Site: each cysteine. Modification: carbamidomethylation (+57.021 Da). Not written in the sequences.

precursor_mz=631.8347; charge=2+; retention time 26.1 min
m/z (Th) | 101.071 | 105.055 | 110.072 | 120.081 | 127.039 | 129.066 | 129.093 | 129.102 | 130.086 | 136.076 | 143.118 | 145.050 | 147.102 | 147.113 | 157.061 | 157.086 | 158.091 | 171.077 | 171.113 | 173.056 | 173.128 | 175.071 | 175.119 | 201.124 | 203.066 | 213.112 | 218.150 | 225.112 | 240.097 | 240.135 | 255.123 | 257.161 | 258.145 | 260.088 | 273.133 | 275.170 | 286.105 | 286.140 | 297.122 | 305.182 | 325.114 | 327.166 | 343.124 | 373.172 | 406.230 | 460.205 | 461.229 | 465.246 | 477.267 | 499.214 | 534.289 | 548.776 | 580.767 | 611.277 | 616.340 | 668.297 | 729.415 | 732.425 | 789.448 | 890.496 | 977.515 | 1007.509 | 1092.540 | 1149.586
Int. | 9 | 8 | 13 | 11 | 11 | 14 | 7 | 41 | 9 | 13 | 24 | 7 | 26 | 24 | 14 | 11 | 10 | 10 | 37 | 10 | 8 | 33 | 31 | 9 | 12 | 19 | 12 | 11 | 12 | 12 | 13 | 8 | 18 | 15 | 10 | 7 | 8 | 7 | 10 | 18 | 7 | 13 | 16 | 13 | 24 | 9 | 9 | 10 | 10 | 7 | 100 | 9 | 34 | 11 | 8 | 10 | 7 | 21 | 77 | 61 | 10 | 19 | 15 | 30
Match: LGN[Deamidated]STGVVGATSAK - 99%
Modifications: deamidation on N3
Elemental formula: C52H91N15O21
Calculated mass: 1261.6514 Da
Bonds covered: 11 of 13
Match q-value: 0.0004
Measured neutral mass: 1261.655 Da
Order not fixed by the main ion series: L1-G2
Peak assignments: y6+ at 534.289 | y9+ at 789.448 | y10+ at 890.496 | y1-H2O+ at 129.102 | b2+ at 171.113 | N[Deamidated]S-CO internal at 175.071 | y4+ at 406.230 | a2+ at 143.118 | y1+ at 147.113 | y8+ at 732.425 | y3+ at 305.182 | a3+ at 258.145 | GN[Deamidated]S internal at 260.088 | GA internal at 129.066 | b4+ at 373.172 | y2+ at 218.150 | N[Deamidated]S internal at 203.066 | y5+ at 477.267 | GN[Deamidated] internal at 173.056 | y1-NH3+ at 130.086 | GA-CO internal at 101.071 | y2-NH3+ at 201.124 | b3+ at 286.140

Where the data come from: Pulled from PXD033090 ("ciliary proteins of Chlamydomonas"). Sample from Chlamydomonas reinhardtii. Experimental condition: strain: 21gr (CC-1690, mt+); genotype: wild type; material: cilia. The protease used was trypsin. Instrument: Q Exactive HF, HCD.